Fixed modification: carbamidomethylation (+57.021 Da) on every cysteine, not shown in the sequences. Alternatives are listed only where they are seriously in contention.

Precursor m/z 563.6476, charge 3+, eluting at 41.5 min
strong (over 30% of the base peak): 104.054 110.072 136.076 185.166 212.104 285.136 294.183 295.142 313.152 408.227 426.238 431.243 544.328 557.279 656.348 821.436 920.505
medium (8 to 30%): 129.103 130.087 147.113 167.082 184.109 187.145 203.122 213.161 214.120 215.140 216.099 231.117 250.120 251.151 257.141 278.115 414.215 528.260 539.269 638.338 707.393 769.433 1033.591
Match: PNTIMVLVNYIHFK (0.99)
PTMs: none; Explained intensity: 99%; From protein: Thyroxine-binding globulin (SERPINA7, P05543); Location: 194-207; Species: Homo sapiens; Order not shown by the fragments: P1-N2
Marked peaks:
m/z 431.243: y3
m/z 313.152: b3
m/z 110.072: Imm-H
m/z 212.104: b2
m/z 821.436: y6
m/z 136.076: Imm-Y
m/z 656.348: b6
m/z 557.279: b5
m/z 426.238: b4
m/z 294.183: y2
m/z 295.142: b3-H2O
m/z 285.136: internal-HF
m/z 185.166: internal-VL-CO
m/z 920.505: y7
m/z 104.054: Imm-M
m/z 544.328: y4
m/z 408.227: b4-H2O
m/z 707.393: y5
m/z 214.120: internal-VN
m/z 187.145: internal-TI-CO
m/z 147.113: y1
m/z 213.161: internal-VL
m/z 251.151: internal-IH
m/z 638.338: b6-H2O
m/z 215.140: internal-TI
m/z 528.260: internal-NYIH
m/z 184.109: a2
m/z 250.120: internal-NY-CO
m/z 203.122: internal-MV-CO
m/z 216.099: internal-NT
m/z 539.269: b5-H2O
m/z 1033.591: y8
m/z 129.103: y1-H2O
m/z 414.215: y3-NH3
m/z 257.141: internal-HF-CO
m/z 769.433: b7
m/z 278.115: internal-NY
m/z 231.117: internal-MV
m/z 130.087: y1-NH3

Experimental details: The sample under study is from Homo sapiens. Recorded for this sample: material: blood plasma. The protease here was trypsin. Fragmentation = HCD.